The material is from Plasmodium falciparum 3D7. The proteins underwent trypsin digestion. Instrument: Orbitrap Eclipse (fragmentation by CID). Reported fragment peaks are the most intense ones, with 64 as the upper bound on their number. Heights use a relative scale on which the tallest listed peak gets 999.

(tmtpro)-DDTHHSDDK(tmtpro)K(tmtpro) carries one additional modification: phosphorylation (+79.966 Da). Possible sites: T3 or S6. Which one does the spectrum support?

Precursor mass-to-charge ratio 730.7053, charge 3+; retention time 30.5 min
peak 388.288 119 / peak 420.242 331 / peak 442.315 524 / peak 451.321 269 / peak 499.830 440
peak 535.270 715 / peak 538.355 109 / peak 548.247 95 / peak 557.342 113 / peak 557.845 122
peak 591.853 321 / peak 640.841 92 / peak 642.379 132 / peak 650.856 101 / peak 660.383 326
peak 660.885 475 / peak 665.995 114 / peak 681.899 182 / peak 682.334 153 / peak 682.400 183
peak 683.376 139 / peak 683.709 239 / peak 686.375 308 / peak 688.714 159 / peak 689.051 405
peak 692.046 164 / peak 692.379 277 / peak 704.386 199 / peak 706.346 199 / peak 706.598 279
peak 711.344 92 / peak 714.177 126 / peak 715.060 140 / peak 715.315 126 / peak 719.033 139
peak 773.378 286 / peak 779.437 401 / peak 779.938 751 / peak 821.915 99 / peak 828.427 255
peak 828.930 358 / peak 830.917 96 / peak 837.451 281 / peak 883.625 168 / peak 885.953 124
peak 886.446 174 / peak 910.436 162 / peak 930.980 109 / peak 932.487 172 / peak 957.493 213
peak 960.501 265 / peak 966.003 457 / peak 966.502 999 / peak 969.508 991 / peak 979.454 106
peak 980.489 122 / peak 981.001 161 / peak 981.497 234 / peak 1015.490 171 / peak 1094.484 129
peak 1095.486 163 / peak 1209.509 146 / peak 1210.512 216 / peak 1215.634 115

S6 bears the modification, and the peptide is (tmtpro)-DDTHHS(ph)DDK(tmtpro)K(tmtpro). Ion(s) y5 2+ at 640.841, b4 at 773.378 and b5 at 910.436: match for S6, no match for T3.

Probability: 99%
Annotated peaks: b1 = 420.242, y2 2+ = 442.315, y1 = 451.321, y3 2+ = 499.830, b2 = 535.270, y4 2+ = 557.342, y4 2+ 13C = 557.845, y5-H3PO4 2+ = 591.853, y5 2+ = 640.841, y6-H3PO4 2+ = 660.383, y6-H3PO4 2+ 13C = 660.885, b4 = 773.378, y8-H3PO4 2+ = 779.437, y8-H3PO4 2+ 13C = 779.938, y8 2+ = 828.427, y8 2+ 13C = 828.930, y2 = 883.625, b5 = 910.436, b6-H3PO4 = 979.454, b7-H3PO4 = 1094.484, b7-H3PO4 13C = 1095.486, b8-H3PO4 = 1209.509, b8-H3PO4 13C = 1210.512